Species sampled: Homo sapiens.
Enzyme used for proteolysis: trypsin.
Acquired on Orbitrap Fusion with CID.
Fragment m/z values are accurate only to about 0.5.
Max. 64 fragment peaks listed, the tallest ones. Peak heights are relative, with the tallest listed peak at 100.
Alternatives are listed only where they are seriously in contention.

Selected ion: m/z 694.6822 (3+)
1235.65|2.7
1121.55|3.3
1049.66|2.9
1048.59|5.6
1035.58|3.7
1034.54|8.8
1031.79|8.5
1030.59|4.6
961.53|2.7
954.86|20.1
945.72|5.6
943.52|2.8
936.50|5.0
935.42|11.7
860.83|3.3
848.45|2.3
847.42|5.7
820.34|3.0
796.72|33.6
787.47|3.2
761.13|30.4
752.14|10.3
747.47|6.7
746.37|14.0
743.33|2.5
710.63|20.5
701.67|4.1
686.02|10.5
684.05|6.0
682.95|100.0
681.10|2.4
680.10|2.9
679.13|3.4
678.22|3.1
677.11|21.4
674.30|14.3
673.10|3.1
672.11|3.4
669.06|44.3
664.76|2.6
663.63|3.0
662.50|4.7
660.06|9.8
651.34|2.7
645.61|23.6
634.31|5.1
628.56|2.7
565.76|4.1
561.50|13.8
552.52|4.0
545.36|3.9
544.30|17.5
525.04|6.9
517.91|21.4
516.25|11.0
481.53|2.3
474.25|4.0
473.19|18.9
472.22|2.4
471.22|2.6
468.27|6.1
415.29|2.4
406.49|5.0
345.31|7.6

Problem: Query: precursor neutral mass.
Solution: The m/z less the proton mass (1.00728), all multiplied by 3, is 2081.025 Da.

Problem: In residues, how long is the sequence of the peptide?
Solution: Residue count: 17.

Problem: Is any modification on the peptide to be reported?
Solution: Yes. What should be reported: a TMT 6/10/11-plex tag on the N-terminus and acetylation on K16.

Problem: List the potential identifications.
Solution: (tmt)-GPSYGEDVSNTTTAQK(ac)R
Match confidence: confident

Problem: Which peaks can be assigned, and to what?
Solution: 345.31 [y2] | 471.22 [b3] | 473.19 [y3] | 474.25 [y3 13C] | 516.25 [y9-NH3^2 or y9-H2O^2] | 517.91 [b8^2] | 544.30 [y4] | 545.36 [y4 13C] | 561.50 [b9^2] | 634.31 [b4] | 660.06 [b11-H2O^2] | 669.06 [b11^2] | 674.30 [b5-NH3] | 746.37 [y6] | 747.47 [y6 13C] | 761.13 [b13-H2O^2] | 796.72 [b14-H2O^2] | 820.34 [b6] | 847.42 [y7] | 848.45 [y7 13C] | 935.42 [b7] | 936.50 [b7 13C] | 943.52 [y8-H2O] | 954.86 [b16^2] | 961.53 [y8] | 1034.54 [b8] | 1035.58 [b8 13C] | 1048.59 [y9] | 1049.66 [y9 13C] | 1121.55 [b9] | 1235.65 [b10]

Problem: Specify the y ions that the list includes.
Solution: y2, y3, y4, y6, y7, y8 and y9.